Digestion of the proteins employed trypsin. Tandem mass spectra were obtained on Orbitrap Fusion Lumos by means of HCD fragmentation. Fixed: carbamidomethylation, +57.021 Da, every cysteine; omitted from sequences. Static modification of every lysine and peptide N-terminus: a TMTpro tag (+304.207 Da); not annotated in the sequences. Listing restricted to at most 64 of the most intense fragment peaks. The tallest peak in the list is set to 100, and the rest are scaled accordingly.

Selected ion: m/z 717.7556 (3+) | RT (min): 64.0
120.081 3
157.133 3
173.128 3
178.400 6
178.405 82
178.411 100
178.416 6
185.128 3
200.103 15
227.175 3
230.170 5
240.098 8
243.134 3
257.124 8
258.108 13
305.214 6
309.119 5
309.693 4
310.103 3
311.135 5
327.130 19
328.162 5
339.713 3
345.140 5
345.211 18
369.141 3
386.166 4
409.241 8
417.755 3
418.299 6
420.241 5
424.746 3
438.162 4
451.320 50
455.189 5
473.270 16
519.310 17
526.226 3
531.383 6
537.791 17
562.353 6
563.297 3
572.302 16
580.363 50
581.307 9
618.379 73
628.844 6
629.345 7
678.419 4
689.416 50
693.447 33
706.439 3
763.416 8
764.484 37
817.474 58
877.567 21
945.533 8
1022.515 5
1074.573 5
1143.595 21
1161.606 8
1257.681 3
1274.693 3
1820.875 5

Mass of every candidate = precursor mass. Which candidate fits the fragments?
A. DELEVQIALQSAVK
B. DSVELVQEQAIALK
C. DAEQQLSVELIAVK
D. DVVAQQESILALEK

Answer: D
A count of matched b and y ions gives 2 for A, 2 for B, 2 for C and 14 for D.

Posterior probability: 0.99
Annotation:
| m/z | ion |
|---|---|
| 157.13 | int. LA-CO |
| 185.13 | int. LA |
| 200.10 | int. AQ |
| 227.18 | int. IL |
| 240.10 | int. QE-H2O |
| 243.13 | int. LE |
| 257.12 | int. QQ |
| 258.11 | int. QE |
| 305.21 | intact tag |
| 327.13 | int. QES-H2O |
| 328.16 | int. AQQ |
| 345.14 | int. QES |
| 386.17 | int. QQE |
| 420.24 | b_1 |
| 451.32 | y_1 |
| 519.31 | b_2 |
| 562.35 | y_2-H2O |
| 580.36 | y_2 |
| 618.38 | b_3 |
| 689.42 | b_4 |
| 693.45 | y_3 |
| 764.48 | y_4 |
| 817.47 | b_5 |
| 877.57 | y_5 |
| 945.53 | b_6 |
| 1074.57 | b_7 |
| 1143.60 | b_8-H2O |
| 1161.61 | b_8 |
| 1274.69 | b_9 |